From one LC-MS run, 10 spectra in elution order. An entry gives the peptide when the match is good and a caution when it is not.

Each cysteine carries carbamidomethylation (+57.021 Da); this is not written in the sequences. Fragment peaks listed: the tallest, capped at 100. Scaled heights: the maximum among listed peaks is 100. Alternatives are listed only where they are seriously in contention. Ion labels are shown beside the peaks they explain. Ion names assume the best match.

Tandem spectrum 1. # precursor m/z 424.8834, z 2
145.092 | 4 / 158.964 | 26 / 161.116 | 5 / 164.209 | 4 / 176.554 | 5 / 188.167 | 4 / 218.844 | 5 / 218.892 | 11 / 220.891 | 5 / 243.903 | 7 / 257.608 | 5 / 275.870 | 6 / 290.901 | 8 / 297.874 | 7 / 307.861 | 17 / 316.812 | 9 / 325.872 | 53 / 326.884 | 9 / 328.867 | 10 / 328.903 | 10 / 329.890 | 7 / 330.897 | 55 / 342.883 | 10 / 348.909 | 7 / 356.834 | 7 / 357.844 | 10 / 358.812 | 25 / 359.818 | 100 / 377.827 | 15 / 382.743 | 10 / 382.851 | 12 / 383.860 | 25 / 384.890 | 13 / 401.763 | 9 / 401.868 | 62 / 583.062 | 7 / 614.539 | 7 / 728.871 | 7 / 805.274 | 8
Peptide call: no confident match
Observed mass: 847.752 Da

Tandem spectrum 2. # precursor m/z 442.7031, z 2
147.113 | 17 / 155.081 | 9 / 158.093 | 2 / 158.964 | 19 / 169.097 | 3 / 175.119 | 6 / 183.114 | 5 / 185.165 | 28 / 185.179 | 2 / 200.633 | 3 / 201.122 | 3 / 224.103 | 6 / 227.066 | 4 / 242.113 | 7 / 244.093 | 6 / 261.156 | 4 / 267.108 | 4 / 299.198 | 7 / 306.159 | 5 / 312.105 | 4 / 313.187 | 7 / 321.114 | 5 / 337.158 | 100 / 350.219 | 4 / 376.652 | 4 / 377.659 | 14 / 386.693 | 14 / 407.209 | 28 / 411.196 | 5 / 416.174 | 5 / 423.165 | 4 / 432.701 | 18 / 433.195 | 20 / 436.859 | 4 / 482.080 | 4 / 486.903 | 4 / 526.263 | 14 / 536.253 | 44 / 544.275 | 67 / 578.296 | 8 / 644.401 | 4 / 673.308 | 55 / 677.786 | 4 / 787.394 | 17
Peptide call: no reliable match
Observed mass: 883.392 Da

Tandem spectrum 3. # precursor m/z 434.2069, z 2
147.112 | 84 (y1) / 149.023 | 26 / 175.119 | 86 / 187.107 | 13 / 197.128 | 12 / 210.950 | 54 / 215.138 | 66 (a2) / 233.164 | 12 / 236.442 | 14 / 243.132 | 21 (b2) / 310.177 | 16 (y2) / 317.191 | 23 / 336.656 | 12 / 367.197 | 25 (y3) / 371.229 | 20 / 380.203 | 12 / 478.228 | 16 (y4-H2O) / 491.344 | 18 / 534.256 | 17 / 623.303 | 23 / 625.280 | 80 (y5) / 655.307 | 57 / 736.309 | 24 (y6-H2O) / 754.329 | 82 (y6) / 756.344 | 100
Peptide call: LEEEGYK (confidence 90%)
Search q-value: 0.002; Protein: D-3-phosphoglycerate dehydrogenase (B9G79_04795, A0A1Z3N641); Taxon: Bdellovibrio bacteriovorus; Observed mass: 866.399 Da

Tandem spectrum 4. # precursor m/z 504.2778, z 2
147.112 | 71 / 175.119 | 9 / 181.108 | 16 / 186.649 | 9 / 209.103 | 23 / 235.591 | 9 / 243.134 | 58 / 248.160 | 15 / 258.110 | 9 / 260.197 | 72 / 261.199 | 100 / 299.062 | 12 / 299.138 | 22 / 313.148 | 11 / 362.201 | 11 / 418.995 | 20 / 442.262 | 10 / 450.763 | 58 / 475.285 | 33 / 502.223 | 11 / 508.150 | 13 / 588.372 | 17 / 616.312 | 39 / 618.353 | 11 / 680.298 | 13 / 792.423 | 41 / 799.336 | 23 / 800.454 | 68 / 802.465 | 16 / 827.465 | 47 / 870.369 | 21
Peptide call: no reliable match
Observed mass: 1006.541 Da

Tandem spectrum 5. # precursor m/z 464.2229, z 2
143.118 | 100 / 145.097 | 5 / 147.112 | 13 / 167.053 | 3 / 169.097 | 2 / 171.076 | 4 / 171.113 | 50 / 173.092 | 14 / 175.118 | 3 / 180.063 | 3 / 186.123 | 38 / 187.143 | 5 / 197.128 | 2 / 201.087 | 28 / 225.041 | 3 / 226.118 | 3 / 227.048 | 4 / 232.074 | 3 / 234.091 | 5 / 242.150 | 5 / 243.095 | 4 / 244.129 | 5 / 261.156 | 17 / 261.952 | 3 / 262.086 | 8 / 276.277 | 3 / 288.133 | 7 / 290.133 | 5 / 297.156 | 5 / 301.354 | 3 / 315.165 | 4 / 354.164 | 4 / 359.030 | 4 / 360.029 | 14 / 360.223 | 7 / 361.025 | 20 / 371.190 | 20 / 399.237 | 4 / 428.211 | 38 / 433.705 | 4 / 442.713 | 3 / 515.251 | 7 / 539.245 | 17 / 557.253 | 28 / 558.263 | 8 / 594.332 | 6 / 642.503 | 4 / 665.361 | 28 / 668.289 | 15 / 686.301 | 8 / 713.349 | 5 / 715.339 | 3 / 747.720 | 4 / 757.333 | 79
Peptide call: unidentified
Observed mass: 926.431 Da

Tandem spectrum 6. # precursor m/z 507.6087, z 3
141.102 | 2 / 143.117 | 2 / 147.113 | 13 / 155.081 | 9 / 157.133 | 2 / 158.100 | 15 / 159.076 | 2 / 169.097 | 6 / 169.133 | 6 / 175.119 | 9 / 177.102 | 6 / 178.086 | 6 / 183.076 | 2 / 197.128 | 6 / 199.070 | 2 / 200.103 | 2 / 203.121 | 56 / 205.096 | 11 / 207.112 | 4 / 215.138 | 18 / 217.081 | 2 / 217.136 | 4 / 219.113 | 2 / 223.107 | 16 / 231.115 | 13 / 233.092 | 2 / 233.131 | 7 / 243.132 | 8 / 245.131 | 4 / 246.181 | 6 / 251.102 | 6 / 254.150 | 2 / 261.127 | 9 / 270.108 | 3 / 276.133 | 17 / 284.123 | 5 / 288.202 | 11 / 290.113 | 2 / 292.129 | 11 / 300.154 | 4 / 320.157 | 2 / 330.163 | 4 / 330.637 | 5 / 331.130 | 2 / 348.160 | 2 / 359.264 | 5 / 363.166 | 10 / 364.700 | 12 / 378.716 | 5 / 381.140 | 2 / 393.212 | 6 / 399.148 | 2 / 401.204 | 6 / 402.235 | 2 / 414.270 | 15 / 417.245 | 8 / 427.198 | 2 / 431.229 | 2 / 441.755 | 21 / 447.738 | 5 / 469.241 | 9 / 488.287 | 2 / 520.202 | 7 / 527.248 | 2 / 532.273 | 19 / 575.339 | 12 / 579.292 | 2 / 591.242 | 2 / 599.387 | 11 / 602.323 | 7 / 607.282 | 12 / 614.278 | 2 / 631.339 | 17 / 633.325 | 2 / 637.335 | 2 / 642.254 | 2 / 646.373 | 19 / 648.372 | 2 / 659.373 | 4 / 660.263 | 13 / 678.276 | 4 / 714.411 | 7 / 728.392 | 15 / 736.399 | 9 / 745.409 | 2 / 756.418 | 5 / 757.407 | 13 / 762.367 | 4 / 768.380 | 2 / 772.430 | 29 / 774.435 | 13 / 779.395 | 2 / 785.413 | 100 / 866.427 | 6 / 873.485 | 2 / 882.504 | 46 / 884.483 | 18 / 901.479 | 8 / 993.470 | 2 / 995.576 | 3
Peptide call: unidentified
Observed mass: 1519.804 Da
Several fragments fit a peptide of similar m/z: LEGLNAEIR [z=2] - y1 175.119, b2 243.132, y2 288.202, b3 300.154, y3 417.245, y4 488.287, y5 602.323, y7 772.430, y8 901.479

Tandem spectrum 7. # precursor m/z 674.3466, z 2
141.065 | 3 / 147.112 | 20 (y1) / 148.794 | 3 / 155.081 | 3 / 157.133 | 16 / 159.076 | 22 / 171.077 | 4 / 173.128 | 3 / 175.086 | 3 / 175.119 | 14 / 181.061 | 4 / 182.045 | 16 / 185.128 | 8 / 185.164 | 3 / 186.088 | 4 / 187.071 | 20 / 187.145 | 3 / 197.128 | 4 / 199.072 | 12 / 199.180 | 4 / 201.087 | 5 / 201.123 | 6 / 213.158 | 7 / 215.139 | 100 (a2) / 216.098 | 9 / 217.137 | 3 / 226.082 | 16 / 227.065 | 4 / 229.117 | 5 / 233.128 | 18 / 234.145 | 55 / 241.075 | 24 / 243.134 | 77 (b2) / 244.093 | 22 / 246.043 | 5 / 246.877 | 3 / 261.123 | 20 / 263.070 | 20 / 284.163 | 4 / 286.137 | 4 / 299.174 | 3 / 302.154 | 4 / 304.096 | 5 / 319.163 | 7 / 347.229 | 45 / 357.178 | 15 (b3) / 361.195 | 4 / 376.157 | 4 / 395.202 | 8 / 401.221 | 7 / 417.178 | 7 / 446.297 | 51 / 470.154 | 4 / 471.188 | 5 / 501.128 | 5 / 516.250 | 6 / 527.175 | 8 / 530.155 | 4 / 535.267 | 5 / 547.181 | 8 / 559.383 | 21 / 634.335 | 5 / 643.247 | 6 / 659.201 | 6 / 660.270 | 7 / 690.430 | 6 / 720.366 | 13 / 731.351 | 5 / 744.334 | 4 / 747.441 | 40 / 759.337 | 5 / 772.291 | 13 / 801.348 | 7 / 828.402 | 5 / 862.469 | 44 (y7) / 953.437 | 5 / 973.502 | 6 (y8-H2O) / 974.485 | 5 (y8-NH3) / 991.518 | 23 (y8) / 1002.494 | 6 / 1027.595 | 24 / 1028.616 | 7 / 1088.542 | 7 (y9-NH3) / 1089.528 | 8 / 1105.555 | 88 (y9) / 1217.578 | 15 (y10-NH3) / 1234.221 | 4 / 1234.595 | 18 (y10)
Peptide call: LENEMSEVRIK (confidence 30%) or another sequence or form (confidence 70%)
Observed mass: 1346.679 Da

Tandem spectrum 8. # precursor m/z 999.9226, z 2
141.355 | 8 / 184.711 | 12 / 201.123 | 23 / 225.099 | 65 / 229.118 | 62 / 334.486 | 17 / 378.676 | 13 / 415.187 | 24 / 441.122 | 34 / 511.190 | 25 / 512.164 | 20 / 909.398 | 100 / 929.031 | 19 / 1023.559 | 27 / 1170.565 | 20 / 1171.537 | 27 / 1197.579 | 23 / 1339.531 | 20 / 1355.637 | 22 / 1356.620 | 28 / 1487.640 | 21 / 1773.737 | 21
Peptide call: not identified
Observed mass: 1997.831 Da

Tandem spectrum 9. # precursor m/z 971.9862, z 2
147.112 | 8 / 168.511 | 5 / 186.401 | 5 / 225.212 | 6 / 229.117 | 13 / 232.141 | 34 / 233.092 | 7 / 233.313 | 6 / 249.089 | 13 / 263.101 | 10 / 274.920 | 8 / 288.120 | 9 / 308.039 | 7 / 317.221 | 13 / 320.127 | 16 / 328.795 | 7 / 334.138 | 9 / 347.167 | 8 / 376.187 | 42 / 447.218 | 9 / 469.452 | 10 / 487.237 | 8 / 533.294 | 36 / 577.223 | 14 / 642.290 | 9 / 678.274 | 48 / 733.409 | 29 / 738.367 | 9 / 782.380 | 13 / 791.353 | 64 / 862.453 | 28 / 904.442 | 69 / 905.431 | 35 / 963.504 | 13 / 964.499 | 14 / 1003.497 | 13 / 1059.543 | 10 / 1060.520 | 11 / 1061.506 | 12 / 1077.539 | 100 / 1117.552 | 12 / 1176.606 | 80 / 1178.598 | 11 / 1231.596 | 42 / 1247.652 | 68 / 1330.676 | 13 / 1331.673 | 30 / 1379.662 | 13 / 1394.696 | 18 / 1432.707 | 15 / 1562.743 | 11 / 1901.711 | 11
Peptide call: not identified
Observed mass: 1941.958 Da

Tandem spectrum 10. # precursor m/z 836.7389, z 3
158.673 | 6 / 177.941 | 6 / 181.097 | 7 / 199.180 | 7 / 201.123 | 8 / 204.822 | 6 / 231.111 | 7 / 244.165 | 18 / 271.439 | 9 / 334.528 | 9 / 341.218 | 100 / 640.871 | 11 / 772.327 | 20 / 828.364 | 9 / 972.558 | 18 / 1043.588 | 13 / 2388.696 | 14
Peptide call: unknown
Observed mass: 2507.195 Da

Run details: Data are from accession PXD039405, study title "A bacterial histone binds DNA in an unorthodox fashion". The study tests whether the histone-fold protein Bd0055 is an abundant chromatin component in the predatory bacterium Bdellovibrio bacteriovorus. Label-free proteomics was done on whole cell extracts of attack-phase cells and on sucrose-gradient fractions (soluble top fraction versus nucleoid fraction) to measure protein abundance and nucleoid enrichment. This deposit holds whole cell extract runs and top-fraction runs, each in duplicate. Experimental condition: organism: Bdellovibrio bacteriovorus; material: cells; extract: whole cell extract; method: Q Exactive, HCD, 120 min gradient. Digest: trypsin. The fragments were produced by HCD.